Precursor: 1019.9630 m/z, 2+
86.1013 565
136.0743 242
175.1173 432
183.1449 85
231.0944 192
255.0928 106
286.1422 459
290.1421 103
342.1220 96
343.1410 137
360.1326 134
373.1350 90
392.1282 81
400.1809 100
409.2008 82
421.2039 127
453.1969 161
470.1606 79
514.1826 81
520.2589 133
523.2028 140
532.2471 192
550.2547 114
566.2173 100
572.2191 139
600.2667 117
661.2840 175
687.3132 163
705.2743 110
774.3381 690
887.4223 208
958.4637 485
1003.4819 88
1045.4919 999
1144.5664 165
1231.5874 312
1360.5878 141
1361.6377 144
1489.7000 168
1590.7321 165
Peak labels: y1 = 175.1173, y2 = 290.1421, y3 = 453.1969, y4 = 600.2667, y5 = 687.3132, y6 = 774.3381, y7 = 887.4223, y8 = 958.4637, y9 = 1045.4919, y10 = 1144.5664, y11 = 1231.5874, y12 = 1360.5878, y13 = 1489.7000, y14 = 1590.7321, b3 = 286.1422, b5 = 550.2547, b5-H2O = 532.2471, b6-H2O = 661.2840, internal TE = 231.0944, internal YTEE = 523.2028, Y immonium = 136.0743
Call: GDIYTEESVSALSSFYDR
Conf.: 99%
Modified residues: none
Precursor mass error: -2.6 ppm
Cleavages seen: 15 of 17
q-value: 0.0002
Cleavage: one end was not made by the enzyme
Order not shown by the fragments: G1-I3

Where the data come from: Taxon: Apis mellifera. The study catalogues the proteins of honeybee sperm. Sperm was separated from seminal fluid of pooled ejaculates from sexually mature males and analysed by 2D PAGE with LC-MS of spots and by gel-free MudPIT. The sample: material: sperm; time: adult male, 2-3 weeks after emergence; method: MudPIT, strong cation exchange then C18, Agilent QTOF. Protease for the digest: trypsin.